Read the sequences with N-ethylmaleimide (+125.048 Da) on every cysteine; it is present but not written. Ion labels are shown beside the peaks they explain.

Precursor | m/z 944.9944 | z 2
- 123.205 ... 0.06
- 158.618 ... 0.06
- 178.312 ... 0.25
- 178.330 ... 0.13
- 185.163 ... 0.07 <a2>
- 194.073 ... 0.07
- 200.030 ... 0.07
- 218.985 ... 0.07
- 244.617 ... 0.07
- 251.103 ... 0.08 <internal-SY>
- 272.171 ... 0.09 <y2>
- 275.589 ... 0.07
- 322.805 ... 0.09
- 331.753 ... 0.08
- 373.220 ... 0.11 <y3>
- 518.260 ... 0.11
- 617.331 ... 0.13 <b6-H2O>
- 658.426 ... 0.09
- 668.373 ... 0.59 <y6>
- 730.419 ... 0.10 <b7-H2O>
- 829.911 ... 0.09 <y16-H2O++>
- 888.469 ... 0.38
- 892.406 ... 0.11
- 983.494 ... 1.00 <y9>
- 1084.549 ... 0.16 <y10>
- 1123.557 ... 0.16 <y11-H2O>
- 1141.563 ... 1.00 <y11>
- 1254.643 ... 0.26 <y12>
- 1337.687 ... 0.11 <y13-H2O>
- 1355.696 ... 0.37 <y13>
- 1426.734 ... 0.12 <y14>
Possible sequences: {"LVSYATLGTPSMPPTTPR": "99%"}
Modifications: none | Elemental formula: C84H137N21O26S | Error: -1.2 ppm | Intensity explained: 72% | Backbone bonds with an ion: 9 of 17 | Measured neutral mass: 1887.974 Da | Order not fixed by the main ion series: L1-Y4, P10-M12, P13-T15, P17-R18

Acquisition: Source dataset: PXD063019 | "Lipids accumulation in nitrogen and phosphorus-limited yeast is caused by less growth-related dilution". Species in the dataset: Yarrowia lipolytica and Rhodotorula toruloides. Sample conditions: strain: IFO0880; material: cells; method: label-free data-dependent acquisition, Orbitrap Fusion Lumos. Protease used: trypsin. Fragmentation by HCD.